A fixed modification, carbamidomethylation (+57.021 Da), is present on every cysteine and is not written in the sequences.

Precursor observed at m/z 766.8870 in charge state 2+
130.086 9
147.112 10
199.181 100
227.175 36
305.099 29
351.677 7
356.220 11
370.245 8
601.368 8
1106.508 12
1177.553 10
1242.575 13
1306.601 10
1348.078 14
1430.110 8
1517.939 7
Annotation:
147.112  y1 +K
601.368  y5
1106.508  y9
1177.553  y10 +A
1306.601  y11 +E
227.175  b2 +LI
356.220  b3 +E
130.086  y1-NH3
370.245  y3-H2O
199.181  a2
First choice: LIEAEDNM(ox)NVQLK
Conf.: fairly high, 90%
PTMs: oxidation on M8; Precursor error: +2.8 ppm; Intensity explained: 73%; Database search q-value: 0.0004; Taxon: Sordaria macrospora; Neutral mass: 1531.759 Da; Order not shown by the fragments: E5-M8, N9-L12

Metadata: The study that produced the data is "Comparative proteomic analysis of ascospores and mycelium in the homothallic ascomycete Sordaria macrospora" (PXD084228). Organism: Sordaria macrospora. Conditions of this sample: genotype: wild type; medium: SWG medium. Proteins were proteolysed with trypsin. The fragmentation method was HCD, and the measurements were made on Q Exactive HF.